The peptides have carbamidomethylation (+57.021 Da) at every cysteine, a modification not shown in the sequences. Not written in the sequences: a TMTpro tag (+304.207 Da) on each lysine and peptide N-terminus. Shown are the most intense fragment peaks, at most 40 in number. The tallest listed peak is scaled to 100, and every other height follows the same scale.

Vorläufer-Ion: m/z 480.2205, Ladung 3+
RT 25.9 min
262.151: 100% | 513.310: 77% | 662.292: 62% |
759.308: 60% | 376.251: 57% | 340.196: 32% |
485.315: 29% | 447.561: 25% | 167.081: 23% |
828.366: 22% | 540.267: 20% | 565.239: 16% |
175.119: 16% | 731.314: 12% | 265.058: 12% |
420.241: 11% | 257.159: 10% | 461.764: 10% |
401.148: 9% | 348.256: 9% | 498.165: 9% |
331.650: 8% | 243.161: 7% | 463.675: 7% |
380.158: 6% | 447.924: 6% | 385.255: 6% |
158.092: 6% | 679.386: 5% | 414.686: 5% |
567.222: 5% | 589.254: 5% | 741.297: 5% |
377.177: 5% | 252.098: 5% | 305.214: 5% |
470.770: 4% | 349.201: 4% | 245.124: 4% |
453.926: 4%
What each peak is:
175.119,y_1 +R
262.151,y_2 +S
377.177,y_3 +D
565.239,y_5 +GM
662.292,y_6 +P
331.650,y_6(2+)
463.675,y_8(2+) +PS(+79.97)
376.251,b_1 +A
513.310,b_2 +H
257.159,b_2(2+)
589.254,b_8(2+)
158.092,y_1-NH3
245.124,y_2-NH3
731.314,y_7-H3PO4
828.366,y_8-H3PO4
414.686,y_8-H3PO4(2+)
679.386,b_4-H3PO4
340.196,b_4-H3PO4(2+)
540.267,b_8-H3PO4(2+)
348.256,a_1
485.315,a_2
447.561,prec-H3PO4(3+)
265.058,int PS(+79.97)
401.148,int PGMD
305.214,tag ion
Peptide call: AHPS(+79.97)PGMDSR (99%)
Calculated monoisotopic mass: 1437.6397 Da | Precursor error: +0.0 ppm | Backbone bonds with an ion: 7 of 9 | Species: Homo sapiens

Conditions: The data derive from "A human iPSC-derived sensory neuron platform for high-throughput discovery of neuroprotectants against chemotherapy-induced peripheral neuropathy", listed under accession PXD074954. Sampled organism(s): Homo sapiens. The sample: run type: fraction series; extract: Fe-NTA phosphopeptide enrichment; fraction: 19. Cleaved with trypsin. Instrument: Orbitrap Ascend (fragmentation by HCD).